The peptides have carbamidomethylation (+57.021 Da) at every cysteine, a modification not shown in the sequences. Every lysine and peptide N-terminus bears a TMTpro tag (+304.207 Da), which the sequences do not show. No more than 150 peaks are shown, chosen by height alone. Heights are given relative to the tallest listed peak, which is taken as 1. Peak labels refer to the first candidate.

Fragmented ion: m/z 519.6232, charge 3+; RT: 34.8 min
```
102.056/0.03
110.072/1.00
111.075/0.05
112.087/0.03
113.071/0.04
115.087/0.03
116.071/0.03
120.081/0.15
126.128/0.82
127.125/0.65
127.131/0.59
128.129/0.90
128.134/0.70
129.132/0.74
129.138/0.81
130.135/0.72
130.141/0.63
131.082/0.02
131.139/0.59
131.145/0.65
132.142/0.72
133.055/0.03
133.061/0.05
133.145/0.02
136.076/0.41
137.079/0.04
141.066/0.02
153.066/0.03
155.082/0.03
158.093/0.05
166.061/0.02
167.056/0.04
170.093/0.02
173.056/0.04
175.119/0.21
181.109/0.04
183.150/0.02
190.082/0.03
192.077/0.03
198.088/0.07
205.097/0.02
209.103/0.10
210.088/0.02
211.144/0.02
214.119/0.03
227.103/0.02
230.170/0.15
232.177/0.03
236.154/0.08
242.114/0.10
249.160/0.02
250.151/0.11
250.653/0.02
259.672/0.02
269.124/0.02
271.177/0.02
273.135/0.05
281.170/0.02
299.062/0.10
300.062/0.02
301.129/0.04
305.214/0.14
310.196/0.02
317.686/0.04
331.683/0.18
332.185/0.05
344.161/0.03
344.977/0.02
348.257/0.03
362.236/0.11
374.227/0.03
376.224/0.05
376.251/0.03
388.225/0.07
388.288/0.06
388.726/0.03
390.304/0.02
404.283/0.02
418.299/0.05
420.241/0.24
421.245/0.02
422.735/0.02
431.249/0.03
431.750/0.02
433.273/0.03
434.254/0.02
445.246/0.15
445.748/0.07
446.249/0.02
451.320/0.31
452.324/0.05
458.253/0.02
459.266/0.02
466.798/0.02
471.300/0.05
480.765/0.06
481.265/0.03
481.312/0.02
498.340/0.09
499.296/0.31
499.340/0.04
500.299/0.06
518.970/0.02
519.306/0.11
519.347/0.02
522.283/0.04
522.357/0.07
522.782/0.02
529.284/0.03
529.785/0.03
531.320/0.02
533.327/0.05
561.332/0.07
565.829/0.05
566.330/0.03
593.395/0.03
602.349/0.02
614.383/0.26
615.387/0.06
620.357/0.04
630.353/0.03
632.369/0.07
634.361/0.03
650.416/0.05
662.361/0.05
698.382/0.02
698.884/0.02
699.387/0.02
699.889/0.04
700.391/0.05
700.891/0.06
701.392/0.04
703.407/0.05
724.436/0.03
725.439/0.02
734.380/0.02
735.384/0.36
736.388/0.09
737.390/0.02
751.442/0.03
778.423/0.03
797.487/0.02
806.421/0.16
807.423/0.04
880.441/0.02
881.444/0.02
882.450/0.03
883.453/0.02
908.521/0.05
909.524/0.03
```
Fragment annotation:
ion	m/z
y1 +K	451.320
y2 +Y	614.383
y3 +H	751.442
y3^2	376.224
b1 +D	420.241
b2 +I	533.327
b3 +S	620.357
b4 +D	735.384
b5 +A	806.421
b3-H2O	602.349
a5	778.423
imm(H)	110.072
imm(Y)	136.076
whole tag	305.214
reporter ion	126.128
reporter ion	127.125
reporter ion	127.131
reporter ion	128.129
reporter ion	128.134
reporter ion	129.132
reporter ion	129.138
reporter ion	130.135
reporter ion	130.141
reporter ion	131.139
reporter ion	131.145
reporter ion	132.142
reporter ion	133.145
imm(H)+i	111.075
imm(Y)+i	137.079
b1+i	421.245
y1+i	452.324
y2+i	615.387
b4+i	736.388
b4+2i	737.390
b5+i	807.423
Matches:
- DISDAHYK (prob. 99%)
Precursor mass error: -0.9 ppm
Bond coverage: 7 of 7
Order not shown by the fragments: none

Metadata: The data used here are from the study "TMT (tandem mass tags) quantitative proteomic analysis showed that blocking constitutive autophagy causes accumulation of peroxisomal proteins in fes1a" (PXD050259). Organism(s): Arabidopsis thaliana. The sample: material: seedlings; medium: MS solid medium. Proteins were digested with trypsin. Fragmentation was carried out by HCD, with Q Exactive HF as the instrument.